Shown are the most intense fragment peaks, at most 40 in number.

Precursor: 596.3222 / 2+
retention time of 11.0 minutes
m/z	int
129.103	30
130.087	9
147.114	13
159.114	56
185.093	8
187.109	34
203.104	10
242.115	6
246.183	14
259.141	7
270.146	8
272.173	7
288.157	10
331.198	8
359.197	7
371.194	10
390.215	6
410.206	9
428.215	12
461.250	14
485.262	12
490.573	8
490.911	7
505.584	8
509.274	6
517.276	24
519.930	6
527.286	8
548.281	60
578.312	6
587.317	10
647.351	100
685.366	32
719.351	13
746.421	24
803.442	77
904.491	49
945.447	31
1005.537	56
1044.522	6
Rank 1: SVTTGVVSATNR, 0.99
Mods: none; Elemental formula: C48H86N16O19; Monoisotopic mass: 1190.6255 Da; Intensity explained: 68%; Source protein: Peptidase S1C (DEACI_2844, A0A8S0WZU4); Position in protein: 426-437; Measured neutral mass: 1190.630 Da; Order not shown by the fragments: S1-V2, T10-R12
Ion assignments:
  159.114 a2
  185.093 int(TT-H2O)
  187.109 b2
  203.104 int(TT)
  270.146 b3-H2O
  288.157 b3
  359.197 int(VTTG)
  371.194 b4-H2O
  390.215 y3
  428.215 b5-H2O
  461.250 y4
  527.286 b6-H2O
  548.281 y5
  587.317 prec-H2O^2
  647.351 y6
  746.421 y7
  803.442 y8
  904.491 y9
  1005.537 y10

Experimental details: Sample organism: Acididesulfobacillus acetoxydans. Sample details: strain: DSM 29876; material: cells; medium: anoxic basal medium with glycerol and yeast extract; time: mid-exponential phase; treatment: sulfate as electron acceptor (20 mM sulfate). Proteins were proteolysed with trypsin. Fragmentation was carried out by HCD, with Orbitrap Exploris 480 as the instrument.